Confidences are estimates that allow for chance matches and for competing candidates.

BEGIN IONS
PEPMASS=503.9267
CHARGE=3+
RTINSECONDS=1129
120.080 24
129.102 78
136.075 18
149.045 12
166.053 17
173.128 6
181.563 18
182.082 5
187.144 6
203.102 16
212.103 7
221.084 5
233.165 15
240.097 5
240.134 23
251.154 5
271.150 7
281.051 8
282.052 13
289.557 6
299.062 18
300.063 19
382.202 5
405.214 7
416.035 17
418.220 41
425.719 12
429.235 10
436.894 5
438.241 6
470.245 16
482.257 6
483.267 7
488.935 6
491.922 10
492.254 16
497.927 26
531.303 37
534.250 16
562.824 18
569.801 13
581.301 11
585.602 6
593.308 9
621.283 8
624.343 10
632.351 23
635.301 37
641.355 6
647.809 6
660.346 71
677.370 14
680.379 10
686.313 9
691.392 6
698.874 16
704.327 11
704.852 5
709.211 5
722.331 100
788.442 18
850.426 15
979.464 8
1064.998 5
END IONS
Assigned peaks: 405.214 = y3+, 534.250 = y4+, 635.301 = y5+, 722.331 = y6+, 850.426 = y7+, 425.719 = y7++, 979.464 = y8+, 271.150 = b2+, 418.220 = b3+, 531.303 = b4+, 660.346 = b5+, 788.442 = b6+, 438.241 = b7++, 704.327 = y6-H2O+, 429.235 = b7-H2O++, 632.351 = a5+, 497.927 = parent-H2O+++, 120.080 = Imm-F
Interpretation: RNFLEKSTERET
Confidence: 0.99
Alternatives: -
Explained intensity: 46%
Bonds covered: 8 of 11
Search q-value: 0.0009
From protein: V-type proton ATPase subunit H (ATP6V1H, Q9UI12)
Location: 290-301
Protein's organism: Homo sapiens
Termini: one end was not made by the enzyme

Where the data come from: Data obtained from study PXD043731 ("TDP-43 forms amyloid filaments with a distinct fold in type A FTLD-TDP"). Source species: Homo sapiens. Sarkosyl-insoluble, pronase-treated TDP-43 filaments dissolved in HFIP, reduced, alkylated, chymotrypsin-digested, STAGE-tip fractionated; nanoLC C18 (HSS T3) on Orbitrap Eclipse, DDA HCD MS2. The protein sample was treated with chymotrypsin for digestion. Mass spectrometer Orbitrap Eclipse, fragmentation HCD.